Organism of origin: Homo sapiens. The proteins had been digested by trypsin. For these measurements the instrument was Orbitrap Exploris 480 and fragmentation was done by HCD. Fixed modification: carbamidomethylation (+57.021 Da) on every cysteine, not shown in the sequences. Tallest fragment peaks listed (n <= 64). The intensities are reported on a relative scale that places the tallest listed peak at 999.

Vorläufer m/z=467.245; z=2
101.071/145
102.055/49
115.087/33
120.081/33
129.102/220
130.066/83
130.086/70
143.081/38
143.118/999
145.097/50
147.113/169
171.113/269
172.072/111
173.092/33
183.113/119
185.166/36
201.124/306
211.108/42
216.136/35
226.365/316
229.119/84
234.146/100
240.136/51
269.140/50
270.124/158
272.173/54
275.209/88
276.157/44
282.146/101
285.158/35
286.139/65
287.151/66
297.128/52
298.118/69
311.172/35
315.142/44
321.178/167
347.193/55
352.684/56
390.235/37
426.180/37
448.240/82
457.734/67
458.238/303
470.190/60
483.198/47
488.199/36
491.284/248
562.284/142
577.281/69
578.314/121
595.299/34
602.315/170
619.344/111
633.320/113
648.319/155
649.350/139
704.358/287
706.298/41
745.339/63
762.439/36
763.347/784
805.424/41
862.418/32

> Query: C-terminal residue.
Lysine, written K.

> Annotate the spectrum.
147.113 is y(1) | 234.146 is y(2) | 321.178 is y(3) | 491.284 is y(5) | 619.344 is y(6) | 805.424 is y(7) | 315.142 is b(2) | 129.102 is y(1)-H2O | 130.086 is y(1)-NH3 | 216.136 is y(2)-H2O | 602.315 is y(6)-NH3 | 298.118 is b(2)-NH3 | 426.180 is b(3)-NH3 | 483.198 is b(4)-NH3 | 595.299 is b(5)-H2O | 101.071 is a(1) | 287.151 is a(2) | 458.238 is precursor-H2O++

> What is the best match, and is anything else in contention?
QWQGLSSK
Confidence: near certain
Other possibilities: none found
Probably co-isolated: AVDAETAEK, charge 2, m/z 467.23; its peaks: 171.113 is b(2) | 276.157 is y(2) | 286.139 is b(3) | 347.193 is y(3) | 448.240 is y(4) | 577.281 is y(5) | 648.319 is y(6) | 763.347 is y(7) | 862.418 is y(8)